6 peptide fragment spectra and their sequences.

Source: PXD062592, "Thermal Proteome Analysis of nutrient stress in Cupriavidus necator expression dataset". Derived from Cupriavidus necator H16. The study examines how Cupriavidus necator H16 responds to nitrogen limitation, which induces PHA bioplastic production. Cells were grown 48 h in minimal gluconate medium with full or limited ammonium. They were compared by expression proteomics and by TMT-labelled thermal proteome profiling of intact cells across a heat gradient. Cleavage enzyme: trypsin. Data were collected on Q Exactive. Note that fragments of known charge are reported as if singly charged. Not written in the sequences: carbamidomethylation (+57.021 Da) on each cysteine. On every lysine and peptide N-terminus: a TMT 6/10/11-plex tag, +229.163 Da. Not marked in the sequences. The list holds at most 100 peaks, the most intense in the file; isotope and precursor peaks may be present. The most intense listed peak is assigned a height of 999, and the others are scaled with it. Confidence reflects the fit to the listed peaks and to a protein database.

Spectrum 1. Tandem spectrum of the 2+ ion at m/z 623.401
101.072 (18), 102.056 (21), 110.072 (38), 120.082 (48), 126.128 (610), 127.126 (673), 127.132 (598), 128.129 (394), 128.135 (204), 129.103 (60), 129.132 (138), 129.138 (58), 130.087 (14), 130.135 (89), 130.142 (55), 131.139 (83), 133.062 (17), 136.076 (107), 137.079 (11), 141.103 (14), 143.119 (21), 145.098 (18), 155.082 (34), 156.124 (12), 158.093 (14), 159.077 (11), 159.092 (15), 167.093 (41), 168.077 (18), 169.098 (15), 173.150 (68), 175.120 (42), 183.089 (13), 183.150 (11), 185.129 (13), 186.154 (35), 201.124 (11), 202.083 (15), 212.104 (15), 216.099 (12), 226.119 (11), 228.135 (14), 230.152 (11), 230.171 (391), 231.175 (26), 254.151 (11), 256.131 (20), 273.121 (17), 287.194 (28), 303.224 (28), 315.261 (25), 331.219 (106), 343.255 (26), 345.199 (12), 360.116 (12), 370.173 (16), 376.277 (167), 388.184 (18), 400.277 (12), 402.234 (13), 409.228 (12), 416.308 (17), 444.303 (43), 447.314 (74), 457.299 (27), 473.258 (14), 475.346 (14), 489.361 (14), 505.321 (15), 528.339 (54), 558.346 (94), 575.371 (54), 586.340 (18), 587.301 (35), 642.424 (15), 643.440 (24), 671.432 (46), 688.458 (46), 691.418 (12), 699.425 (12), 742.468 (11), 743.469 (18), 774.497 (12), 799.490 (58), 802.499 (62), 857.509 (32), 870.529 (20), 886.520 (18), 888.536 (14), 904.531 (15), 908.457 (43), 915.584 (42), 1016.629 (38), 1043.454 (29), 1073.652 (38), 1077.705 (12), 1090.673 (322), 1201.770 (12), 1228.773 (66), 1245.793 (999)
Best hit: TINLQAK (confidence 99%)
Mods: only the fixed ones | Explained intensity: 73% | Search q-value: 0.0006 | Termini: one end was not made by the enzyme | Order not fixed by the main ion series: none
Fragment matches: [(1245.793, "precursor"), (127.126, "tag reporter"), (126.128, "tag reporter"), (127.132, "tag reporter"), (128.129, "tag reporter"), (230.171, "tag ion"), (128.135, "tag reporter"), (376.277, "y1"), (129.132, "tag reporter"), (331.219, "b1"), (558.346, "b3"), (130.135, "tag reporter"), (131.139, "tag reporter"), (447.314, "y2"), (802.499, "y5"), (799.490, "b5"), (129.138, "tag reporter"), (130.142, "tag reporter"), (575.371, "y3"), (688.458, "y4"), (671.432, "b4"), (444.303, "b2"), (915.584, "y6"), (303.224, "a1"), (231.175, "tag ion isotope"), (643.440, "a4"), (870.529, "b6"), (101.072, "imm(Q)"), (416.308, "a2")]

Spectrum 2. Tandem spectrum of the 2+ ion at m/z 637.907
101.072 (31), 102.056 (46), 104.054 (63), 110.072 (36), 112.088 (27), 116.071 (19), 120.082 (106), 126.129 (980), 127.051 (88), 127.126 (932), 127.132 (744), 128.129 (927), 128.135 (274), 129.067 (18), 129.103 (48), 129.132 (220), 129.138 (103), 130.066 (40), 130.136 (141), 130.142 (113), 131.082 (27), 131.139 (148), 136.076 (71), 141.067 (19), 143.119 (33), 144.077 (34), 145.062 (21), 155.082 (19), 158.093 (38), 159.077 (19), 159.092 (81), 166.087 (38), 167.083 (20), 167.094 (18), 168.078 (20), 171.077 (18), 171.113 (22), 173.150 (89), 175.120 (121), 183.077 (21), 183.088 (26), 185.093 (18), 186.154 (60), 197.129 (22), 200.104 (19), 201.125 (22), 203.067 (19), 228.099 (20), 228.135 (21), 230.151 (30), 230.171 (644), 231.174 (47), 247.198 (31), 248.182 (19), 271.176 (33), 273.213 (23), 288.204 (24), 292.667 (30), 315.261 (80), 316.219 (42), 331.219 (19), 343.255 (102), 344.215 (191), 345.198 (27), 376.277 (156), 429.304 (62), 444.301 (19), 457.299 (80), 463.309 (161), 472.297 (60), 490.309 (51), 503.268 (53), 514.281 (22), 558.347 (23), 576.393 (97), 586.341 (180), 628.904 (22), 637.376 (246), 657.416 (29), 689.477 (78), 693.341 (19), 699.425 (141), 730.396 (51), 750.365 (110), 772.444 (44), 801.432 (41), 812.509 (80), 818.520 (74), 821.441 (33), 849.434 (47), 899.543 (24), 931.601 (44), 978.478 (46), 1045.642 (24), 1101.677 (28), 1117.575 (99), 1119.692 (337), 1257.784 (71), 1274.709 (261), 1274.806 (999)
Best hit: NIELISK (confidence 99%)
Mods: only the fixed ones | Explained intensity: 69% | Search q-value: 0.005 | Termini: one end was not made by the enzyme | Order not fixed by the main ion series: none
Fragment matches: [(1274.806, "precursor"), (126.129, "tag reporter"), (127.126, "tag reporter"), (128.129, "tag reporter"), (127.132, "tag reporter"), (230.171, "tag ion"), (128.135, "tag reporter"), (129.132, "tag reporter"), (344.215, "b1"), (586.341, "b3"), (463.309, "y2"), (376.277, "y1"), (131.139, "tag reporter"), (130.136, "tag reporter"), (699.425, "b4"), (130.142, "tag reporter"), (129.138, "tag reporter"), (576.393, "y3"), (812.509, "b5"), (457.299, "b2"), (689.477, "y4"), (818.520, "y5"), (429.304, "a2"), (231.174, "tag ion isotope"), (102.056, "imm(E)"), (931.601, "y6"), (316.219, "a1"), (899.543, "b6"), (558.347, "a3"), (628.904, "precursor-H2O++")]

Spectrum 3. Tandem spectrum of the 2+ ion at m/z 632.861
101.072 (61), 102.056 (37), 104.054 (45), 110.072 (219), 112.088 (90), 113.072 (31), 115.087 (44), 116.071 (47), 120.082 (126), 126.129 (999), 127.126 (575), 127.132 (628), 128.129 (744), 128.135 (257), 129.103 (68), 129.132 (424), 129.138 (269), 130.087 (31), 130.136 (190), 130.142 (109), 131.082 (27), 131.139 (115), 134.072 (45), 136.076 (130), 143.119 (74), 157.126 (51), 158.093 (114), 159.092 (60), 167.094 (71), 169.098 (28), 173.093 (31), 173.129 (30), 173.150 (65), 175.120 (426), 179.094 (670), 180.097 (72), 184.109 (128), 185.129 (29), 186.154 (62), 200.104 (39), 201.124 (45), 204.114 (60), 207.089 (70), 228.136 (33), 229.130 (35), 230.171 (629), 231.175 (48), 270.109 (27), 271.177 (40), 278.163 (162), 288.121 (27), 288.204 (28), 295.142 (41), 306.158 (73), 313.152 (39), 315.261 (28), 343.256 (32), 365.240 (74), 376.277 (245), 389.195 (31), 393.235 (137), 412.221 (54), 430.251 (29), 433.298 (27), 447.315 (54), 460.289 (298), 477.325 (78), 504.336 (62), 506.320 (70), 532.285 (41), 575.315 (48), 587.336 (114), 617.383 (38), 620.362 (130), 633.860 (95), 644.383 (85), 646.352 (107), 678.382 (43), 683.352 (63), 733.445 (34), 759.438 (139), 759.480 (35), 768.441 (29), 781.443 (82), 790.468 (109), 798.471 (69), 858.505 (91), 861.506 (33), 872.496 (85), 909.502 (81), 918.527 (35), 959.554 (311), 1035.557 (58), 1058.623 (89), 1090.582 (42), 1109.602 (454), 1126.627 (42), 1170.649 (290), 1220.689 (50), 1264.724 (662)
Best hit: YINIGAGTAR (confidence 99%)
Mods: only the fixed ones | Explained intensity: 54% | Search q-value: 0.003 | Termini: one end was not made by the enzyme | Order not fixed by the main ion series: T8-A9
Fragment matches: [(126.129, "tag reporter"), (128.129, "tag reporter"), (1264.724, "precursor"), (230.171, "tag ion"), (127.132, "tag reporter"), (127.126, "tag reporter"), (175.120, "y1"), (129.132, "tag reporter"), (129.138, "tag reporter"), (128.135, "tag reporter"), (130.136, "tag reporter"), (393.235, "b1"), (620.362, "b3"), (136.076, "imm(Y)"), (131.139, "tag reporter"), (158.093, "y1-NH3"), (790.468, "b5"), (130.142, "tag reporter"), (112.088, "imm(R-NH3)"), (872.496, "y9"), (365.240, "a1"), (506.320, "b2"), (231.175, "tag ion isotope"), (532.285, "y6"), (918.527, "b7"), (229.130, "y2-NH3"), (733.445, "b4"), (861.506, "b6")]

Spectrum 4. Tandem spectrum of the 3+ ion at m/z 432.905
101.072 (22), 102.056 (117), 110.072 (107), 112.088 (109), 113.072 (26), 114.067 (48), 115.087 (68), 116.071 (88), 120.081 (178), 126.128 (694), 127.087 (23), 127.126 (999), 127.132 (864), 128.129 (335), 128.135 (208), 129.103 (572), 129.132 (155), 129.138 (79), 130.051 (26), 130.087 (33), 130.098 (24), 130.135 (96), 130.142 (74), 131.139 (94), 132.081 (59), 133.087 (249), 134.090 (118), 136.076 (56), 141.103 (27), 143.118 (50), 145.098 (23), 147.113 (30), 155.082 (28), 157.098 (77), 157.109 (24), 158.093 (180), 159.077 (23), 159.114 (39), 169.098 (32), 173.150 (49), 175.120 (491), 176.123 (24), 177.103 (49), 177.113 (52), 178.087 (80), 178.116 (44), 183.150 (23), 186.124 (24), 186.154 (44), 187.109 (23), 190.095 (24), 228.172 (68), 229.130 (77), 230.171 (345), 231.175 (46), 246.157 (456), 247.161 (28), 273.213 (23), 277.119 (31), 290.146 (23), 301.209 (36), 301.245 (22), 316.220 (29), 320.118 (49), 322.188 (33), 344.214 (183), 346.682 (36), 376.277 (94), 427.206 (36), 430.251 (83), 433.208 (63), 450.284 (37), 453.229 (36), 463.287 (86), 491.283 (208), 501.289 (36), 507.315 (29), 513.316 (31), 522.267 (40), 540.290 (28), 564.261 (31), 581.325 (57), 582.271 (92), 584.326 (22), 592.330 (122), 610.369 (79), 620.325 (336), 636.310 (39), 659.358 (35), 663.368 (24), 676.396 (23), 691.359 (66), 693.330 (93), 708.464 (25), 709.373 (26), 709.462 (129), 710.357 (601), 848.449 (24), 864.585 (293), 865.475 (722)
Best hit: AEATGPLHDR via the M+1 peak (confidence 90%)
Mods: only the fixed ones | Explained intensity: 44% | Order not fixed by the main ion series: T4-G5
Fragment matches: [(127.126, "tag reporter"), (127.132, "tag reporter"), (126.128, "tag reporter"), (175.120, "y1"), (230.171, "tag ion"), (128.129, "tag reporter"), (128.135, "tag reporter"), (158.093, "y1-NH3"), (129.132, "tag reporter"), (102.056, "imm(E)"), (112.088, "imm(R-NH3)"), (110.072, "imm(H)"), (130.135, "tag reporter"), (131.139, "tag reporter"), (430.251, "b2"), (129.138, "tag reporter"), (130.142, "tag reporter"), (231.175, "tag ion isotope"), (301.209, "b1"), (427.206, "y3"), (501.289, "b3"), (659.358, "b5"), (540.290, "y4"), (157.109, "y1-H2O"), (176.123, "y1 isotope"), (273.213, "a1"), (290.146, "y2"), (584.326, "b4-H2O")]

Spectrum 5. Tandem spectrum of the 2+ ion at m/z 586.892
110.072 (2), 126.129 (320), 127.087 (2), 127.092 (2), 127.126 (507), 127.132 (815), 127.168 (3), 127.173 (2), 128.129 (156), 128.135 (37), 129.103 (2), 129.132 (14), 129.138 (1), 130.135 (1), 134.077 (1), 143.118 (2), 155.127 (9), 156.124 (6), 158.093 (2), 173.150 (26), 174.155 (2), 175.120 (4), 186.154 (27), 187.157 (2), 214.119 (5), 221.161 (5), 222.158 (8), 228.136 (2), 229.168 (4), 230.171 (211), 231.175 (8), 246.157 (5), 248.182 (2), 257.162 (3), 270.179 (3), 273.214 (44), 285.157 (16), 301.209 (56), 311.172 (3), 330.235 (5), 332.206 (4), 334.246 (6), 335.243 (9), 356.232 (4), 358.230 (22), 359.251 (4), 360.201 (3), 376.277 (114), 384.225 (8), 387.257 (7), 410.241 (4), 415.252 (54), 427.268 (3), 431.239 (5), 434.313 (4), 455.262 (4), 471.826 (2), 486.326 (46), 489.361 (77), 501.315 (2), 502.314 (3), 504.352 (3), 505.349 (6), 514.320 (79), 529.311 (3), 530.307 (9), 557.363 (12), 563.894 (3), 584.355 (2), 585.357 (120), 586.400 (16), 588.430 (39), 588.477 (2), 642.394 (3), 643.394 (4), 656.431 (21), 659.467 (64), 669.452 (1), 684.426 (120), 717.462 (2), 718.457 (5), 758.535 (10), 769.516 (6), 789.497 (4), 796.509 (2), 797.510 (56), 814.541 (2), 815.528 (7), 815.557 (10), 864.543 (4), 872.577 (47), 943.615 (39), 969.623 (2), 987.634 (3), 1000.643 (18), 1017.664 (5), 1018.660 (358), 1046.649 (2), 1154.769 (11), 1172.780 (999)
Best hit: AGGVAVIK (confidence 99%)
Mods: only the fixed ones | Explained intensity: 82% | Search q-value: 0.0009 | Termini: one end was not made by the enzyme | Order not fixed by the main ion series: A5-V6
Fragment matches: [(1172.780, "precursor"), (127.132, "tag reporter"), (127.126, "tag reporter"), (126.129, "tag reporter"), (230.171, "tag ion"), (128.129, "tag reporter"), (684.426, "b6"), (376.277, "y1"), (514.320, "b4"), (489.361, "y2"), (659.467, "y4"), (797.510, "b7"), (301.209, "b1"), (415.252, "b3"), (872.577, "y7"), (486.326, "a4"), (273.214, "a1"), (128.135, "tag reporter"), (358.230, "b2"), (656.431, "a6"), (285.157, "GGVA internal"), (129.132, "tag reporter"), (758.535, "y5"), (815.557, "y6"), (231.175, "tag ion isotope"), (387.257, "a3"), (769.516, "a7"), (330.235, "y4++"), (214.119, "GGV internal"), (359.251, "y1-NH3"), (228.136, "GVA internal"), (129.138, "tag reporter"), (130.135, "tag reporter")]

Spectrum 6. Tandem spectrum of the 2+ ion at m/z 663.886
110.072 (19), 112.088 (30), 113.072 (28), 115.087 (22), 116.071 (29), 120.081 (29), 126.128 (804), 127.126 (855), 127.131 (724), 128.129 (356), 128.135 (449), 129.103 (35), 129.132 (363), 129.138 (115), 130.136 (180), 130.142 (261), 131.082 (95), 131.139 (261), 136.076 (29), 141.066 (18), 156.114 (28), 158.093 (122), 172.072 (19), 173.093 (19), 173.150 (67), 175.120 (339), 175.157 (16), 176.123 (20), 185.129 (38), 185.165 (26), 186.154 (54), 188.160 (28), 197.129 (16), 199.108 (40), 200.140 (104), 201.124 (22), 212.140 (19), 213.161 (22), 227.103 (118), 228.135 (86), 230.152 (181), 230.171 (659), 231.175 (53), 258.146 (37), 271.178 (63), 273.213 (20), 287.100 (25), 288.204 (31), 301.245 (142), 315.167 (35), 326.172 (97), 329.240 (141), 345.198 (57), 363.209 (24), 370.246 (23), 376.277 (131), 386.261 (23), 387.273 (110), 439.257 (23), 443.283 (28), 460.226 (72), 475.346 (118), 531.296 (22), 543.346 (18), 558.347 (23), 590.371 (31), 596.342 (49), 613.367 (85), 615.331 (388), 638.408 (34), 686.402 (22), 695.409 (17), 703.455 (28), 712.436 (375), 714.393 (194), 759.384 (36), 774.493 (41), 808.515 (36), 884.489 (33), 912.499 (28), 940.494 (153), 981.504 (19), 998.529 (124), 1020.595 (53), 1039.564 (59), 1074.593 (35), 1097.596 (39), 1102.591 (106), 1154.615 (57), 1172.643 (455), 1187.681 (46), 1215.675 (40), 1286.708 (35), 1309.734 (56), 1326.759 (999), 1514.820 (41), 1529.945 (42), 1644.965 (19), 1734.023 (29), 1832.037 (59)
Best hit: VNGDVPEVLR (confidence 99%)
Mods: only the fixed ones | Explained intensity: 74% | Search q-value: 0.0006 | Termini: one end was not made by the enzyme | Order not fixed by the main ion series: G3-D4, P6-E7
Fragment matches: [(1326.759, "precursor"), (127.126, "tag reporter"), (126.128, "tag reporter"), (127.131, "tag reporter"), (230.171, "tag ion"), (128.135, "tag reporter"), (615.331, "b4"), (712.436, "y6"), (129.132, "tag reporter"), (128.129, "tag reporter"), (175.120, "y1"), (131.139, "tag reporter"), (130.142, "tag reporter"), (714.393, "b5"), (130.136, "tag reporter"), (940.494, "b7"), (301.245, "a1"), (329.240, "b1"), (998.529, "y9"), (158.093, "y1-NH3"), (129.138, "tag reporter"), (387.273, "y3"), (326.172, "VPE internal"), (613.367, "y5"), (271.178, "y2-NH3"), (1039.564, "b8"), (231.175, "tag ion isotope"), (596.342, "y5-NH3"), (884.489, "y8"), (288.204, "y2"), (112.088, "imm(R-NH3)"), (443.283, "b2"), (912.499, "a7"), (287.100, "NGD internal"), (439.257, "PEVL internal"), (370.246, "y3-NH3"), (686.402, "a5"), (176.123, "y1 isotope"), (981.504, "y9-NH3"), (695.409, "y6-NH3")]